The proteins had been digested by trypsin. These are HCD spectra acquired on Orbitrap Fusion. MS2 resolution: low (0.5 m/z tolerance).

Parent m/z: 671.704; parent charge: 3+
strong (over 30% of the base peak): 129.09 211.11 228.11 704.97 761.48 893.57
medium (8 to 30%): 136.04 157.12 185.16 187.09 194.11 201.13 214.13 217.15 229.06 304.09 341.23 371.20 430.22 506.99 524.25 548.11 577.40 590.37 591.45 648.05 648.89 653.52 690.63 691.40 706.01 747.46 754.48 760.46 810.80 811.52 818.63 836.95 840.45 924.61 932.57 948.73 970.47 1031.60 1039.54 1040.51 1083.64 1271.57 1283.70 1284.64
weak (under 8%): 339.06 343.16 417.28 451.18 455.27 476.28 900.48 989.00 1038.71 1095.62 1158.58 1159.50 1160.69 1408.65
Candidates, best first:
1. VQLNSGMSLIVRAEHLVF	0.90
Mods: none
Elemental formula: C90H149N25O25S
Monoisotopic mass: 2012.0877 Da
Explained intensity: 30%
Cleavages seen: 8 of 17
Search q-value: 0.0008
Stretches of unproven order: V1-Q2, S5-M7, S8-L9, V11-H15, L16-V17
Fragment annotation: 211.11 -> b2-17 | 228.11 -> b2 | 341.23 -> b3 | 455.27 -> b4 | 524.25 -> b5-18 | 818.63 -> b15^2+ | 836.95 -> y15^2+ | 893.57 -> y16^2+ | 924.61 -> b17^2+ | 948.73 -> y17-18^2+ | 970.47 -> y8 | 1083.64 -> y9 | 1283.70 -> y11 | 1284.64 -> y11 isotope